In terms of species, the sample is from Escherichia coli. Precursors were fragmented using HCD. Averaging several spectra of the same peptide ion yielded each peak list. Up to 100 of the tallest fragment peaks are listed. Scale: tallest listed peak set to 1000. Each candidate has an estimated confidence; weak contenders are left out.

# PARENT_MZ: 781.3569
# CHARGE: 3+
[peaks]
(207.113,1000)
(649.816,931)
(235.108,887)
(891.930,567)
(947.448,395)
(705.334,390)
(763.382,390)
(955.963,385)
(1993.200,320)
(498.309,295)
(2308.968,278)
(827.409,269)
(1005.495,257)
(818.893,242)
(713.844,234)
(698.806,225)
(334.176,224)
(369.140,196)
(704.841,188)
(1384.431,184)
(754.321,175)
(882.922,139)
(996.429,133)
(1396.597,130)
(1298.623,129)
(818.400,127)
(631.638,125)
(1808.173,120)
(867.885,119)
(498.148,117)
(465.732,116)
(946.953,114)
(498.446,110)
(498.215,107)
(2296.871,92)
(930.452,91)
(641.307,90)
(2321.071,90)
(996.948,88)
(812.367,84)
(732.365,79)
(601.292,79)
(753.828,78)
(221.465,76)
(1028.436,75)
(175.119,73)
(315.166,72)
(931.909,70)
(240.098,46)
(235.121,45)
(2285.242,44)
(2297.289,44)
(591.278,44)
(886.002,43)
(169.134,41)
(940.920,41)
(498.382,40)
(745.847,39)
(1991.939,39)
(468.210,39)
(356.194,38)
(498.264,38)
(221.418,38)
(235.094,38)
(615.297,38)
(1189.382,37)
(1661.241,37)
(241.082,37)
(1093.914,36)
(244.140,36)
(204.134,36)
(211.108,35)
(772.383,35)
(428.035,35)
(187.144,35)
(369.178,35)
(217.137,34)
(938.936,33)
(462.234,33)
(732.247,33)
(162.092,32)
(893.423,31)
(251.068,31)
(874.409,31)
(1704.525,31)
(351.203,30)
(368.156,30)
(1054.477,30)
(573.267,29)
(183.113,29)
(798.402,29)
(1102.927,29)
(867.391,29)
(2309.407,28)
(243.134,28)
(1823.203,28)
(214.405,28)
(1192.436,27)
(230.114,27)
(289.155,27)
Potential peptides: {"SFVQEQVQPGVDNTWRES[Phospho]R": "fairly confident", "SFVQEQVQPGVDNT[Phospho]WRESR": "doubtful"}
Modifications: phosphorylation on S18
Formula: C97H149N30O36P
Protein: Protein TraG (traG, P33790)
Location: 796-814
Protein's organism: Escherichia coli
Assigned peaks, taking the likeliest candidate: 207.113 a2 | 649.816 y11-H3PO4^2 | 235.108 b2 | 891.930 y15-H3PO4^2 | 763.382 y13-H3PO4^2 | 955.963 y16-H3PO4^2 | 827.409 y14-H3PO4^2 | 1005.495 y17-H3PO4^2 | 713.844 y12-H3PO4^2 | 698.806 y11^2 | 334.176 b3 | 754.321 y12-NH3^2 | 996.429 y16-NH3^2 | 1396.597 y11 | 1298.623 y11-H3PO4 | 818.400 b7 | 867.885 y14-NH3^2 | 465.732 y7-H3PO4^2 | 930.452 y7-H3PO4 | 812.367 y13^2 | 601.292 y10-H3PO4^2 | 753.828 y12-H2O^2 | 1028.436 y7 | 175.119 y1 | 931.909 y15-H2O^2 | 591.278 b5 | 940.920 y15^2 | 356.194 int QVQ | 244.140 y2-H3PO4 | 369.178 int PGVD | 462.234 b4 | 1054.477 y17^2 | 573.267 b5-H2O | 867.391 y14-H2O^2